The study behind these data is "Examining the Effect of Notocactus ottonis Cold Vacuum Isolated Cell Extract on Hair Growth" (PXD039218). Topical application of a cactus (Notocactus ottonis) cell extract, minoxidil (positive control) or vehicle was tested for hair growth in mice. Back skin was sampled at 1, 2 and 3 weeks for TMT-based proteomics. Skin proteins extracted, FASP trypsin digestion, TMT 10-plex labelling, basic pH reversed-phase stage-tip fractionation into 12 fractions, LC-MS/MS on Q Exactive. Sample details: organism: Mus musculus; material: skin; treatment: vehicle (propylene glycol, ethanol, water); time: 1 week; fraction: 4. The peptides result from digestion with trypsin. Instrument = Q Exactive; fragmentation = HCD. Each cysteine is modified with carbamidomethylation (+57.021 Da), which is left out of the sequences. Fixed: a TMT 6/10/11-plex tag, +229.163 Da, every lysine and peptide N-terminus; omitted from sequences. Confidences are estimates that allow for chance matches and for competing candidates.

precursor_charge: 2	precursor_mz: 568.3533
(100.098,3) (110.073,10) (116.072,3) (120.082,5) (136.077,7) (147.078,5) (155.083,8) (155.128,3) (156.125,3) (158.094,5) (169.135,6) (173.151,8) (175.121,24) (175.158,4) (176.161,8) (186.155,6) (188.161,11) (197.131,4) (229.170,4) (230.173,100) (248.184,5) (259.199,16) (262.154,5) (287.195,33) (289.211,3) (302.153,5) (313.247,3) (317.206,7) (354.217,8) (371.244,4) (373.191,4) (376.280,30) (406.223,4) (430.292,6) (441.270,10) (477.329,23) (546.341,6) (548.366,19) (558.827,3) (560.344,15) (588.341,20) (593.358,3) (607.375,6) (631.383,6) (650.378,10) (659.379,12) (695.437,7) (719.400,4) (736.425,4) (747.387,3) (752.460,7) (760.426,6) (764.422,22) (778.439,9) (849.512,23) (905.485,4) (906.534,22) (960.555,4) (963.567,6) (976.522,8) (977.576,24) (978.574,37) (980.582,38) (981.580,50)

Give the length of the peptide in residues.
7 residues in total.

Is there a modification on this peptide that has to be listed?
Modifications to report: none.

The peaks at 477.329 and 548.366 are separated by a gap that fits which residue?
Gap 71.037: alanine (A), residue mass 71.037.

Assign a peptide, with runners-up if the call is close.
GPGFATK - almost certain, 99%

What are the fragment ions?
120.082 -> imm(F), 230.173 -> tag ion, 259.199 -> a1, 287.195 -> b1, 302.153 -> int PGF, 373.191 -> int PGFA, 376.280 -> y1, 441.270 -> b3, 477.329 -> y2, 548.366 -> y3, 560.344 -> a4, 588.341 -> b4, 631.383 -> a5, 659.379 -> b5, 695.437 -> y4, 752.460 -> y5, 760.426 -> b6, 849.512 -> y6

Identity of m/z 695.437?
m/z 695.437 is labelled y4, which refers to the last 4 residues (FATK), charge 1+.

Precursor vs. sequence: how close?
We calculate m/z 568.3474, so the error is +10.3 ppm.

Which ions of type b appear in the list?
b1, b3, b4, b5 and b6.